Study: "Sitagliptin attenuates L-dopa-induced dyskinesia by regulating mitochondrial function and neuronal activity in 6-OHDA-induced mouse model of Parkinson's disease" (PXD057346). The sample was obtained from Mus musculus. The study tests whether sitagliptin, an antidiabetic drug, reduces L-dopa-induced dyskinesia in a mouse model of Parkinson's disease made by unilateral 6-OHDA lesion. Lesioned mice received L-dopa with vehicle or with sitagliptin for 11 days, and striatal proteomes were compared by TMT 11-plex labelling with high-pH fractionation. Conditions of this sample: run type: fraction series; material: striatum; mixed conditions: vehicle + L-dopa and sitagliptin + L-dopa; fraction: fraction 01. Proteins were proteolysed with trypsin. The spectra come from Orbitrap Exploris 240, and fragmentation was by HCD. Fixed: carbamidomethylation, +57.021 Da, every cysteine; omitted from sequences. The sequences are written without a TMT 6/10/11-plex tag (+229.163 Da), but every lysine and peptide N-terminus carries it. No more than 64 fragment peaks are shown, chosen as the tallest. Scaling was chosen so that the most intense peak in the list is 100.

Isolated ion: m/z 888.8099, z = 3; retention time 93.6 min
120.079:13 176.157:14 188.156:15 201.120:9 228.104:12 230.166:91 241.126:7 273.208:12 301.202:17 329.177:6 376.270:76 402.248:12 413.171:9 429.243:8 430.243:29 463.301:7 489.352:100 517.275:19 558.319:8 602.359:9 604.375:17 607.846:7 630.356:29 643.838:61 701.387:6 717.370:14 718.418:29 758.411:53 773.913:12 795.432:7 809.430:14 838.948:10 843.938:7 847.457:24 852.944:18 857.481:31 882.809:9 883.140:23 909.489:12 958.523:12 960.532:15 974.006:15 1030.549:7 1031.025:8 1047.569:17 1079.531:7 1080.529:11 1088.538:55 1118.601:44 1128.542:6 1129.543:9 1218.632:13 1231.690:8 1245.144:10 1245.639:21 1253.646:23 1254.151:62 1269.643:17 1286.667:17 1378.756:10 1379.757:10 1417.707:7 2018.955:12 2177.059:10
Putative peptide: AESLQVTRGDFLASLENDIK, 99%
Calculated monoisotopic mass: 2663.4536 Da | Error: -17.1 ppm | Backbone bonds with an ion: 17 of 19 | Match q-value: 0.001 | Protein match: Vesicle-fusing ATPase (Nsf, P46460) | Organism: Mus musculus | Precursor neutral mass: 2663.408 Da | Residues the ladder does not order: R8-D10
Fragment annotation:
mz,ion
120.079,F immonium
201.120,internal-SL
230.166,whole tag
273.208,a1
301.202,b1
329.177,internal-SLQ
376.270,y1
402.248,a2
430.243,b2
489.352,y2
517.275,b3
602.359,a4
604.375,y3
630.356,b4
643.838,b10++
701.387,y4-NH3
717.370,b11++
718.418,y4
758.411,b5
773.913,b12++
809.430,b13++
843.938,b14-H2O++
847.457,y5
852.944,b14++
857.481,b6
882.809,precursor-H2O+++
883.140,precursor-NH3+++
909.489,b15++
958.523,b7
960.532,y6
974.006,b16++
1030.549,y7-NH3
1031.025,b17++
1047.569,y7
1079.531,b18-H2O++
1088.538,b18++
1118.601,y8
1231.690,y9
1269.643,b10-NH3
1286.667,b10
1378.756,y10
1379.757,y10 isotope